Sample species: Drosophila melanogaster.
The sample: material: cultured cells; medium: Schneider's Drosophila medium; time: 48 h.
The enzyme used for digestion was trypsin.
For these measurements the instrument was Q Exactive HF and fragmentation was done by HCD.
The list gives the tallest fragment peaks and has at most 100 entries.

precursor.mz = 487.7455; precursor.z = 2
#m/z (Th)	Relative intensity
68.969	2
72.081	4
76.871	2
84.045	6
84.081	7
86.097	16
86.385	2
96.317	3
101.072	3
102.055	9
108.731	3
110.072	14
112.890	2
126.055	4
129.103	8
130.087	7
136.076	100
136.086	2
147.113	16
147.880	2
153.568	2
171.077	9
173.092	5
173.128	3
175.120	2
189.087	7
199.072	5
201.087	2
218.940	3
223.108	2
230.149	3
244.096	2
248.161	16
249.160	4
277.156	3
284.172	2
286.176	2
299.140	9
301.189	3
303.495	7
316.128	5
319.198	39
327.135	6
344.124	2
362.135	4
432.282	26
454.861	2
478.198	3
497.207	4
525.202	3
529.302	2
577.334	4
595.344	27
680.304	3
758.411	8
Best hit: ESYYIATK [firm]
Elemental formula: C45H67N9O15
Theoretical neutral mass: 973.4757 Da
Precursor mass error: +0.8 ppm
Cleavages seen: 6 of 7
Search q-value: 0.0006
Peak annotations:
ion	m/z
y1	147.113
y2	248.161
y3	319.198
y4	432.282
y5	595.344
y6	758.411
y1-H2O	129.103
y1-NH3	130.087
y2-H2O	230.149
y3-H2O	301.189
y5-H2O	577.334
b2-H2O	199.072
b3-H2O	362.135
b4-H2O	525.202
a1	102.055
a2	189.087
internal-AT	173.092
internal-YI-CO	249.160
internal-YI	277.156
internal-IAT	286.176
internal-YY-CO	299.140
internal-YY	327.135
immonium E-H2O	84.045
immonium K-NH3	84.081
immonium L/I	86.097
immonium Y	136.076